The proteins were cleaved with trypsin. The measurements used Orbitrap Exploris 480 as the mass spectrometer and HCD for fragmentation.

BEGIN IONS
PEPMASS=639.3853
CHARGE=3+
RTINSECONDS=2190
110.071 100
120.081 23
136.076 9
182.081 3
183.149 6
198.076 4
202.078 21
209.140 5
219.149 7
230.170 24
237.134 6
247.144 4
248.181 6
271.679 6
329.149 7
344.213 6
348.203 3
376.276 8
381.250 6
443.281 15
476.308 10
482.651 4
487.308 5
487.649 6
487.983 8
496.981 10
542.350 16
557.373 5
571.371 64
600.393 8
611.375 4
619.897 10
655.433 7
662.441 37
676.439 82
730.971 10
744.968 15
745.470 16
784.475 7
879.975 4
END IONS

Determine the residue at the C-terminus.
The residue is tyrosine (Y).

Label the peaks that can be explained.
y1 +Y = 182.081, y2 +F = 329.149, b1 +(+229.16)-N = 344.213, b2 +V = 443.281, b3 +V = 542.350, b4 +I = 655.433, b5 +E = 784.475, b6^2 +K(+229.16) = 571.371, b7^2 +P = 619.897, b8^2 +I = 676.439, b9^2 +H = 744.968, internal-HV-28 = 209.140, internal-VF-28 = 219.149, internal-HV = 237.134, internal-VF = 247.144, internal-PIH = 348.203, internal-EK(+229.16) = 487.308, internal-IEK(+229.16) = 600.393, H immonium = 110.071, F immonium = 120.081, Y immonium = 136.076, tag ion = 230.170, b9^2 M+1 = 745.470

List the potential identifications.
(+229.16)-NVVIEK(+229.16)PIHVFY
Match probability: 99%

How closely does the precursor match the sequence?
That is an error of +0.2 ppm, since the calculated m/z is 639.3852.

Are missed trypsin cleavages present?
No, none.

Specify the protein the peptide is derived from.
Fe-S cluster assembly protein SufD (sufD, A0AAD1DYC4, Chryseobacterium indologenes), residues 158 to 169; the same sequence is also encoded elsewhere (other genes: 3).

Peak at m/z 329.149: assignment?
The peak at m/z 329.149 is assigned to y2, which represents the last 2 residues (FY), charge 1+.